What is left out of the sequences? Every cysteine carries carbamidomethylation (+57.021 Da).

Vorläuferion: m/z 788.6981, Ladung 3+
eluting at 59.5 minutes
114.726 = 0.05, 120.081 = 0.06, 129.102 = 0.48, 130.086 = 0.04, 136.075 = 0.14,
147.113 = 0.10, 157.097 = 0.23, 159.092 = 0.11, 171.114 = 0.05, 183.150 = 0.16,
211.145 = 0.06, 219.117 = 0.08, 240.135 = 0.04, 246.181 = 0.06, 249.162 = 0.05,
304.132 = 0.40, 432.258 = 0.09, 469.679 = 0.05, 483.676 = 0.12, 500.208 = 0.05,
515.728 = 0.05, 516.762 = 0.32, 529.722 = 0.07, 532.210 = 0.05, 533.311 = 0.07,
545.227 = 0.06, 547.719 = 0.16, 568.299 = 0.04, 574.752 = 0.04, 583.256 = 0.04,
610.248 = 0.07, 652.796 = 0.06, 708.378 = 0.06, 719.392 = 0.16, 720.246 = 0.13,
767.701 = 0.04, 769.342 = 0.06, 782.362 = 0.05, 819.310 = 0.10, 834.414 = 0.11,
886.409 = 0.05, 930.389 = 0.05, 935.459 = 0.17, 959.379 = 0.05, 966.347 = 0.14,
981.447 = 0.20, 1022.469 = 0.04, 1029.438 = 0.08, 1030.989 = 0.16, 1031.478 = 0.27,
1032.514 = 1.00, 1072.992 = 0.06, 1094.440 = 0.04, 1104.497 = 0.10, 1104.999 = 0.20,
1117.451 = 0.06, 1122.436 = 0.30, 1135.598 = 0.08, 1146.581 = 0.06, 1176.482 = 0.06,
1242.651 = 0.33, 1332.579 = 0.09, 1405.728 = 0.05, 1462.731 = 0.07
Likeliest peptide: GVM[+15.9949]VCDSHGYPLPTDWTWVK [confident]
Modifications: oxidation on M3; Chemical formula: C107H154N26O31S2; Precursor mass error: +0.4 ppm; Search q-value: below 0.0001; Measured neutral mass: 2363.072 Da; Residues whose order the peaks leave open: G1-V2, C5-H8
Peak labels:
- 147.11: y1
- 246.18: y2
- 432.26: y3
- 533.31: y4
- 719.39: y5
- 834.41: y6
- 935.46: y7
- 1032.51: y8
- 516.76: y8 2+
- 1242.65: y10
- 1405.73: y11
- 1462.73: y12
- 981.45: y16 2+
- 1030.99: y17 2+
- 1104.50: y18 2+
- 157.10: b2
- 304.13: b3
- 959.38: b9
- 1122.44: b10
- 610.25: b11 2+
- 1332.58: b12
- 130.09: y1-NH3
- 1022.47: y17-NH3 2+
- 240.14: b3-CH4SO
- 545.23: b5-H2O
- 129.10: a2
- 1094.44: a10
- 183.15: internal PL-CO
- 211.15: internal PL
- 136.08: imm Y
- 159.09: imm W
- 1105.00: y18 2+ isotope

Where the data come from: Source organism: Scophthalmus maximus. Sample conditions: material: liver lipid droplets; time: 48 hours post-injection; treatment: PBS injection (control). Peptides were produced with trypsin as the protease. For these measurements the instrument was Q Exactive HF and fragmentation was done by HCD.